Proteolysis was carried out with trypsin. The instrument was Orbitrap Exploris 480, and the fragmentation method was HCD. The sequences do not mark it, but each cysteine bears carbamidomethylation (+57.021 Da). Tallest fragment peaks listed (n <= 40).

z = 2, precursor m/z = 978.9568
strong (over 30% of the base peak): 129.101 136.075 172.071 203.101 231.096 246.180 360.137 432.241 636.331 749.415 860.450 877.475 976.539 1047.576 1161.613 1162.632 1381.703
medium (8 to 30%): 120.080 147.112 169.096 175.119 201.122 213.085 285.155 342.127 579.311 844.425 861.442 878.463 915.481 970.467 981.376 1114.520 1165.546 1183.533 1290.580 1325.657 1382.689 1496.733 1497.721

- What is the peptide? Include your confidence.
  TEETDGYNAVQLGFGEVK [good]

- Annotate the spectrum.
  y1 at 147.112; y2 at 246.180; y4 at 432.241; y5 at 579.311; y6 at 636.331; y7 at 749.415; y8 at 877.475; y9 at 976.539; y10 at 1047.576; y11 at 1161.613; y13 at 1381.703; y14 at 1496.733; b2 at 231.096; b3 at 360.137; b9 at 981.376; y1-H2O at 129.101; y8-NH3 at 860.450; b2-H2O at 213.085; b3-H2O at 342.127; a2 at 203.101; int. NAV at 285.155; F immonium at 120.080; Y immonium at 136.075

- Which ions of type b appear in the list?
  b2, b3 and b9.

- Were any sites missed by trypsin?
  Missed cleavages: none.

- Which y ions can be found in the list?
  y1, y2, y4, y5, y6, y7, y8, y9, y10, y11, y13 and y14.

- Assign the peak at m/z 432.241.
  Ion: y4. m/z: 432.241. Corresponds to the last 4 residues (GEVK), charge 1+.